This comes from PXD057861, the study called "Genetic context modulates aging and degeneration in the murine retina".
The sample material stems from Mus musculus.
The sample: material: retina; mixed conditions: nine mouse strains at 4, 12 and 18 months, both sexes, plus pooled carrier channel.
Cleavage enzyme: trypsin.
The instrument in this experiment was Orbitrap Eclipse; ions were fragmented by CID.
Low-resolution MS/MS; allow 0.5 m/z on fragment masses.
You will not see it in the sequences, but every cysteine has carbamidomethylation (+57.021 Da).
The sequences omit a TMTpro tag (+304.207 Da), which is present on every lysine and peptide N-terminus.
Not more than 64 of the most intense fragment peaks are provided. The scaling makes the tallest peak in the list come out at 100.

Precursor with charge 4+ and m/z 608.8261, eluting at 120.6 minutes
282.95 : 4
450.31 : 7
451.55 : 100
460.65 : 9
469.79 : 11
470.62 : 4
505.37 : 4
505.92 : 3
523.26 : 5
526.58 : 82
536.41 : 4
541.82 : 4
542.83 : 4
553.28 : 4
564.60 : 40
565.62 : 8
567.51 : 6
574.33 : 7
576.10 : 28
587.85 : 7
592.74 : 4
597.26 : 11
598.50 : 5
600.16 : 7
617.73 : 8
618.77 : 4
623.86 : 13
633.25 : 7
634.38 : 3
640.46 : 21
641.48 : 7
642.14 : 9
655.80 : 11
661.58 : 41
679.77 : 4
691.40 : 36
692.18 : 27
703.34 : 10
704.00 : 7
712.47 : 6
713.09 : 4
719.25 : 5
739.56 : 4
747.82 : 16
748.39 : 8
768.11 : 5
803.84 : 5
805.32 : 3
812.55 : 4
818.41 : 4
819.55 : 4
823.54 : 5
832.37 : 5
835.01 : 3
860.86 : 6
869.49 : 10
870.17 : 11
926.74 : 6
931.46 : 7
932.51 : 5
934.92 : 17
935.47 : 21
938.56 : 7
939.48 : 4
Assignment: MGFPSNIVDSAAENMIK
Probability correct: 99%
Elemental formula: C94[13C]14H176N22[15N]4O32S2; Monoisotopic mass: 2431.2736 Da; Precursor error: +0.7 ppm; Share of listed intensity explained: 47%; Backbone bonds with an ion: 6 of 16; Species: Mus musculus; Measured neutral mass: 2431.275 Da
Fragment ions: 451.55 y1 | 469.79 y5(2+) or b6(2+) | 526.58 b7(2+) | 564.60 y2 | 565.62 y2 M+1 | 640.46 b3 | 641.48 b3 M+1 | 642.14 y9(2+) | 691.40 y10(2+) | 747.82 y11(2+) or b12(2+) | 869.49 b14(2+) | 934.92 b15(2+)